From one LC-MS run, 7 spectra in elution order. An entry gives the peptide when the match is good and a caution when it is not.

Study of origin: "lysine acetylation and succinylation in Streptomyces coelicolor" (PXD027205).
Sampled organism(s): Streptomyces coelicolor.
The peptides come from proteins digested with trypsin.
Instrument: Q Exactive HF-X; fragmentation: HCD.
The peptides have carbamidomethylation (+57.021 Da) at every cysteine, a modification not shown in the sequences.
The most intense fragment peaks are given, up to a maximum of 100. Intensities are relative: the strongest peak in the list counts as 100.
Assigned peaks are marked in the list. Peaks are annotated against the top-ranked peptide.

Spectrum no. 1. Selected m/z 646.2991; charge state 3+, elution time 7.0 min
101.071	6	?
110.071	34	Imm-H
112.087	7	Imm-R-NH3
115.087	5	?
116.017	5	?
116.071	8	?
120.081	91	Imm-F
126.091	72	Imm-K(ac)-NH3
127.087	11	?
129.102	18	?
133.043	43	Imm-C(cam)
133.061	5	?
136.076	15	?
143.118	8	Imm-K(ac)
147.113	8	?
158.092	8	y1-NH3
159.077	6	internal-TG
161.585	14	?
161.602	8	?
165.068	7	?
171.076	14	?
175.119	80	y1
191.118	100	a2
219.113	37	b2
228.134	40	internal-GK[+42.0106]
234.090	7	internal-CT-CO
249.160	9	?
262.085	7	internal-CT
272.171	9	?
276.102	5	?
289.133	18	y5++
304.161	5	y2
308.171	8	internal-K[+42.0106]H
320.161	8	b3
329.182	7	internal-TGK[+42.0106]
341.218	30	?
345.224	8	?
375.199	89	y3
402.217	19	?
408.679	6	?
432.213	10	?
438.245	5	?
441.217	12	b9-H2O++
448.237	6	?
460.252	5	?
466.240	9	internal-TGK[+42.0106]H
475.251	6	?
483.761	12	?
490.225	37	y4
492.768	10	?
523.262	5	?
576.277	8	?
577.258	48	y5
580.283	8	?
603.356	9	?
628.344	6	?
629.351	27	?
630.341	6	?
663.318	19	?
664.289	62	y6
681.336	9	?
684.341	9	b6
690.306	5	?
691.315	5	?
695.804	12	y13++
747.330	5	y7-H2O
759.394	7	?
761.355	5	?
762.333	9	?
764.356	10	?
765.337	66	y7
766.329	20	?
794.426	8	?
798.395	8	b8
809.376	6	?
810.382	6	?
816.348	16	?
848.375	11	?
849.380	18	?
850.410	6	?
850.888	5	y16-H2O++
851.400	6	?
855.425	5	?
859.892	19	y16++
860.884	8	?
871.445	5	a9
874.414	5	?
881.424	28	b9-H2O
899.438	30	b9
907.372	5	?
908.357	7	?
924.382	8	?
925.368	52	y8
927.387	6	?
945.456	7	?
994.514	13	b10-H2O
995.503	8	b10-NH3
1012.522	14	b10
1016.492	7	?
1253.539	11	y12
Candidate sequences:
1) AFTGK[+42.0106]HGGTICTSSN[+0.9840]AER (prob. 0.90)
Precursor mass error: +0.5 ppm; Intensity explained: 67%; Observed mass: 1935.875 Da

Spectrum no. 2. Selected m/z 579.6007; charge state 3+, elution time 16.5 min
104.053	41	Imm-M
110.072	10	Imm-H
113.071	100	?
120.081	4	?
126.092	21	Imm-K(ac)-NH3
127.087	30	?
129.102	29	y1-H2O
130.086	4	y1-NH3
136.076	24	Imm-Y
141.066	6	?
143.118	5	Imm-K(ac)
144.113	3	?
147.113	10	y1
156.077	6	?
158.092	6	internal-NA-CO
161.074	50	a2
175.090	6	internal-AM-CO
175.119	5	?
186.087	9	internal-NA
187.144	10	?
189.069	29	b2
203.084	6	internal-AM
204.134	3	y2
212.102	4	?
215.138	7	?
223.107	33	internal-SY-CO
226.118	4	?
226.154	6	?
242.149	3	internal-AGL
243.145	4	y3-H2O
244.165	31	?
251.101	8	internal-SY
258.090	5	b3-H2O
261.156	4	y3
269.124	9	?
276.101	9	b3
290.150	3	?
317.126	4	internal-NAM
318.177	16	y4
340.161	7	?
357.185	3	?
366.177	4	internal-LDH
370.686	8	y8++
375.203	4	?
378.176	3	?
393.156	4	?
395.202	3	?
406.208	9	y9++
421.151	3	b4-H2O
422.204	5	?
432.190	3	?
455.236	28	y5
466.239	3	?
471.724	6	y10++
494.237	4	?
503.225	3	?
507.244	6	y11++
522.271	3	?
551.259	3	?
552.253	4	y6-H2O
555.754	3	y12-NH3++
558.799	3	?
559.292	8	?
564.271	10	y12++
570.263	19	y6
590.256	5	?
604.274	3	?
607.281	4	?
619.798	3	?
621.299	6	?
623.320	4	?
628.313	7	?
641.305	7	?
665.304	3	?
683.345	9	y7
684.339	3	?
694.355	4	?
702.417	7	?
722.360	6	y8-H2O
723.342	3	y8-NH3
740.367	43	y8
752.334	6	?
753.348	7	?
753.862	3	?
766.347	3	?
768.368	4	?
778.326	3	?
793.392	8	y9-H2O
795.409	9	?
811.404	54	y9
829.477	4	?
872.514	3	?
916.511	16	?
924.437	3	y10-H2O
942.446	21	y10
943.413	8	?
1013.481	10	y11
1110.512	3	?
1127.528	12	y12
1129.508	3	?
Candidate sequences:
1) GMSYK[+42.0106]NAMAGLDHGGGK isolated at M+1 (prob. 0.99)
Intensity explained: 60%; Observed mass: 1735.780 Da (M+1 peak)

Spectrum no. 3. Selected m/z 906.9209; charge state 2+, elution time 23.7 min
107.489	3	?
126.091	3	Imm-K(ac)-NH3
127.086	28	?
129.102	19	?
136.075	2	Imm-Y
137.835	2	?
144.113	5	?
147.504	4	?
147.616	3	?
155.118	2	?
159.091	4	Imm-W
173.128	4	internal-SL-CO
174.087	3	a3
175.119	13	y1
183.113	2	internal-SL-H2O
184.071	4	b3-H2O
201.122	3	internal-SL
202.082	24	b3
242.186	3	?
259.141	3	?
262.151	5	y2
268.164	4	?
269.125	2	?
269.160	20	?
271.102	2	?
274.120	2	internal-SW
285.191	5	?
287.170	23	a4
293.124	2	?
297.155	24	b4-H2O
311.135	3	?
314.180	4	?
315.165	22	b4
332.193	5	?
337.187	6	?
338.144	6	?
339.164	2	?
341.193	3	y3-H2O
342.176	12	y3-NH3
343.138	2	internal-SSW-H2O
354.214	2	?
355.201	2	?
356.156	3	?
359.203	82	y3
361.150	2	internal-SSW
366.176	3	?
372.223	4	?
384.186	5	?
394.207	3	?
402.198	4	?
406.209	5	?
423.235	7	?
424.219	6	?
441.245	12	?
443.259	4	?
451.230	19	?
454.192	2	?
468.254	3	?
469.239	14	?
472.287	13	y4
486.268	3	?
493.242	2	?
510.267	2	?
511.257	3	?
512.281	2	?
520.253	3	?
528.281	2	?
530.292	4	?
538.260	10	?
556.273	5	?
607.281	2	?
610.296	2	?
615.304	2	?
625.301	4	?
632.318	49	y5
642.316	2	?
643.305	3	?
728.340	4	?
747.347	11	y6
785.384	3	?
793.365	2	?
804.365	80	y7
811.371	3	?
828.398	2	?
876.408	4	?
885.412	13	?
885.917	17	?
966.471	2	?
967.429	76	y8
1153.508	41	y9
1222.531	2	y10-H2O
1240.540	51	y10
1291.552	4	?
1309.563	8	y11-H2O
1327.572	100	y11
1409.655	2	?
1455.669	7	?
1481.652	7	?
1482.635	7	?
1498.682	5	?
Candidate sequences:
1) GGSLK[+42.0106]SSWYGDCLPSR isolated at M+1 (prob. 0.99)
Intensity explained: 65%; Observed mass: 1811.827 Da (M+1 peak)

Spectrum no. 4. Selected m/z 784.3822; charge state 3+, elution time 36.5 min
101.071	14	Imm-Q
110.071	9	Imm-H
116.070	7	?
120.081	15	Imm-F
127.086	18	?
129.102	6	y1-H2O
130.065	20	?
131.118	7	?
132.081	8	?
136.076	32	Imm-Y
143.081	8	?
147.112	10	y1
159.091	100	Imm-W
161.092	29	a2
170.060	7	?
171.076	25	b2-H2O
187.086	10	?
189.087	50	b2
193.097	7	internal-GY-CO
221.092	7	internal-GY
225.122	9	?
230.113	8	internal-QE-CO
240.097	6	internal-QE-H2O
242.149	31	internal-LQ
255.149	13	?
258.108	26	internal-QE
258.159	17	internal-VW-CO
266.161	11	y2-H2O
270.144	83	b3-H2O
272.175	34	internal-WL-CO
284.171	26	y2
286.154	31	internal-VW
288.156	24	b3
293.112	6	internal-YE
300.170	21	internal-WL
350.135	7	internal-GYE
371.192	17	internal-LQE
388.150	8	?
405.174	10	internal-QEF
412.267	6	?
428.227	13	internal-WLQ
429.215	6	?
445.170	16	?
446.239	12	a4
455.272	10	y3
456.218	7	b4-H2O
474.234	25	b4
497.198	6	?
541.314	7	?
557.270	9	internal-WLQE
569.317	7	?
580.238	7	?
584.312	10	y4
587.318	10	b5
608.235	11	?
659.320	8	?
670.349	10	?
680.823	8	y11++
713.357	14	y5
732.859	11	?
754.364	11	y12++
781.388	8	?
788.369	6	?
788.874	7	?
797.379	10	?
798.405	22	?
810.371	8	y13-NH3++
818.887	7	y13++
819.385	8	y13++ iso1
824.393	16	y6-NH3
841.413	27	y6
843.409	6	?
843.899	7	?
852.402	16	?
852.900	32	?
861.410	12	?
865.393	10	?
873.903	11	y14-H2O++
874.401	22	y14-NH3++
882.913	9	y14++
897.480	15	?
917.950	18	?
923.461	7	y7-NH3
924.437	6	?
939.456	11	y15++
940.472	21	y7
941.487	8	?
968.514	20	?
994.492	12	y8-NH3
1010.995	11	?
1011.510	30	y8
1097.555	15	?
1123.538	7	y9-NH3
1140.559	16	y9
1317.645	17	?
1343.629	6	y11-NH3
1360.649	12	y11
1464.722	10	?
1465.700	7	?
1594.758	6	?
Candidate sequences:
1) TSVWLQEFGYEAVQEEK[+43.0058]HK (prob. 0.80)
Observed mass: 2350.125 Da

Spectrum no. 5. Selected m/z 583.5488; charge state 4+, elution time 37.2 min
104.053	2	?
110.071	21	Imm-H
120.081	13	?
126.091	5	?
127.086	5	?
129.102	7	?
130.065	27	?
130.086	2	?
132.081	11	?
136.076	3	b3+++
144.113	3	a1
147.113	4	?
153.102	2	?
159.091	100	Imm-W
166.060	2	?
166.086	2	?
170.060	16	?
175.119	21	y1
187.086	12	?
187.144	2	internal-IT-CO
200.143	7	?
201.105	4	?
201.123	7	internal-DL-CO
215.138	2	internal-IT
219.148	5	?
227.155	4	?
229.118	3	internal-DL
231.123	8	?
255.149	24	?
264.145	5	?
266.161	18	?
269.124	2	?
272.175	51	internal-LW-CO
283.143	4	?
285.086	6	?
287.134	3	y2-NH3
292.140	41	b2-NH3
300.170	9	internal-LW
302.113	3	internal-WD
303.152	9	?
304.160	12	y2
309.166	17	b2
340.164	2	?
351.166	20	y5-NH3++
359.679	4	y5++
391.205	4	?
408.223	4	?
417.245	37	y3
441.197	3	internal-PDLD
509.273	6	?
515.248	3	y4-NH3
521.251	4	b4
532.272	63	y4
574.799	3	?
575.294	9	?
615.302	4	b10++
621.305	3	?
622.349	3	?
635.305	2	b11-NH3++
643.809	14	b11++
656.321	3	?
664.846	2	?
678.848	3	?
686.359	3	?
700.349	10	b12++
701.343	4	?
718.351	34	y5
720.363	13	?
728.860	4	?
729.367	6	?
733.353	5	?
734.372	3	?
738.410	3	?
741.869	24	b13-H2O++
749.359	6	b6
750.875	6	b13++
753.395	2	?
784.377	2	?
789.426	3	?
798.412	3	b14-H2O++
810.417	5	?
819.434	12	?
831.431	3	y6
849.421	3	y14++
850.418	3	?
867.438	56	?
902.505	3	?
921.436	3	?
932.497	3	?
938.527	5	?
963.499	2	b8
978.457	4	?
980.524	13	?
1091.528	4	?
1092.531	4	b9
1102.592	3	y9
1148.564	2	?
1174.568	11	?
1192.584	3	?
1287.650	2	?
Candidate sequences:
1) K[+43.0058]HPDLDITEHGLTLWDLER (prob. 0.80)
2) [+43.0058]-KHPDLDITEHGLTLWDLER (prob. 0.05)
The peaks do not settle the modification site.
Observed mass: 2330.166 Da

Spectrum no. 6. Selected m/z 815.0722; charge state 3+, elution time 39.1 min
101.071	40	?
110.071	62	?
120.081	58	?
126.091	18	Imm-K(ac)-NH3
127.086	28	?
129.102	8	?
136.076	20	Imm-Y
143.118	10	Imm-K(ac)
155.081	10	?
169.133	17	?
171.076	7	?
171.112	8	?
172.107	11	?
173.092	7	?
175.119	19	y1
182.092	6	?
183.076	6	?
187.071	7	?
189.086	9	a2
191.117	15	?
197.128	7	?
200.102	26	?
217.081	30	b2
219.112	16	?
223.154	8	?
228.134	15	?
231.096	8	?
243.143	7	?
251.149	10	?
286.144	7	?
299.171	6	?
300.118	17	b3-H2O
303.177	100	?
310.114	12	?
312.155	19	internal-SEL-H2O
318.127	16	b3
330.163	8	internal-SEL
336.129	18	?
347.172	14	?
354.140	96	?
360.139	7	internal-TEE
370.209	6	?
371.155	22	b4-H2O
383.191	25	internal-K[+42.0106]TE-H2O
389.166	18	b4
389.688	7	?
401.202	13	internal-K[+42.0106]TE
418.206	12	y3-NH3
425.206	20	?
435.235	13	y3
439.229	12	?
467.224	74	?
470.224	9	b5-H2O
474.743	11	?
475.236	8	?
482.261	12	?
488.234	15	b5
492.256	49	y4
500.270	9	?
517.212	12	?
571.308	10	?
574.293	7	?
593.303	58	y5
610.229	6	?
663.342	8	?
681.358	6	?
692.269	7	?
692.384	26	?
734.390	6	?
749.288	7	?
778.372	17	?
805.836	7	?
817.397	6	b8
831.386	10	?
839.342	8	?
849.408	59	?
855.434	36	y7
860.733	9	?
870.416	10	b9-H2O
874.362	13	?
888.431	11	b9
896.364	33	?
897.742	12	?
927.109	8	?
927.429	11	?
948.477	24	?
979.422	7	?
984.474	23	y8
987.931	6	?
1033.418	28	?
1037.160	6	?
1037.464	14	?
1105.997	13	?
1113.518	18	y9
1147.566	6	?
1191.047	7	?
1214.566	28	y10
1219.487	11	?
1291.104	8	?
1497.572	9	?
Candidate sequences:
1) TDTAVSELAVAK[+42.0106]TEEYVTGPYR isolated at M+1 (prob. 0.99)
Intensity explained: 31%; Observed mass: 2442.195 Da (M+1 peak)

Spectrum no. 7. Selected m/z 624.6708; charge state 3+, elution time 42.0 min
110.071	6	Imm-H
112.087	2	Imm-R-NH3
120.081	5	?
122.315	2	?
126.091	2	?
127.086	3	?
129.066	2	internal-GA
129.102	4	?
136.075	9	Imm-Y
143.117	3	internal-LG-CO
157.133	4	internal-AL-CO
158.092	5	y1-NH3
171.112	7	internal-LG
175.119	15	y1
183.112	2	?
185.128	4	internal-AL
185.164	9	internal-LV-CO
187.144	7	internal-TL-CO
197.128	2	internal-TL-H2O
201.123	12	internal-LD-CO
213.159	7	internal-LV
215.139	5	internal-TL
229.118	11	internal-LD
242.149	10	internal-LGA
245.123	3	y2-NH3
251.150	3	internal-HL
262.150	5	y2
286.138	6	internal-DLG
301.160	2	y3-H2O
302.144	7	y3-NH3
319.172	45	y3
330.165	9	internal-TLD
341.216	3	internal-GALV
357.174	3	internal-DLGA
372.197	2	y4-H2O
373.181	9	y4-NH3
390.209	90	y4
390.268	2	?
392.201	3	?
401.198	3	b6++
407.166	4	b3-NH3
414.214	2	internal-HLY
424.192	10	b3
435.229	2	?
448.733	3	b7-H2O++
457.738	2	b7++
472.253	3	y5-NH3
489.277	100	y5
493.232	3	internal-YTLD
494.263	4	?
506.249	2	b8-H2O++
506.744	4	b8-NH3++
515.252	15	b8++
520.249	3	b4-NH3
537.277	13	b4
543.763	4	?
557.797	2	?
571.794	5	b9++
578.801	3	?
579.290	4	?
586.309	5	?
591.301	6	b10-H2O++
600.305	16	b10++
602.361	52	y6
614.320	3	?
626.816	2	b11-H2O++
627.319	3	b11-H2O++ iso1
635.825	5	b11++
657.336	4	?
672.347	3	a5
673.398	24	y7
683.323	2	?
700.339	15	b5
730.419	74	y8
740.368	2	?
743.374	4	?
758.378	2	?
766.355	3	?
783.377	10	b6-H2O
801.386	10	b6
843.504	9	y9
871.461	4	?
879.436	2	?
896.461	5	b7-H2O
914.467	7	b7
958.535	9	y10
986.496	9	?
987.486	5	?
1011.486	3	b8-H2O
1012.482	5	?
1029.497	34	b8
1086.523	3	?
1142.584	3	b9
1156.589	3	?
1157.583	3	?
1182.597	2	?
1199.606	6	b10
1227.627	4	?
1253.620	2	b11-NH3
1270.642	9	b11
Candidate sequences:
1) DK[+43.0058]HLYTLDLGALVAGSR (prob. 0.90)
Precursor mass error: +0.2 ppm; Intensity explained: 88%; Observed mass: 1870.991 Da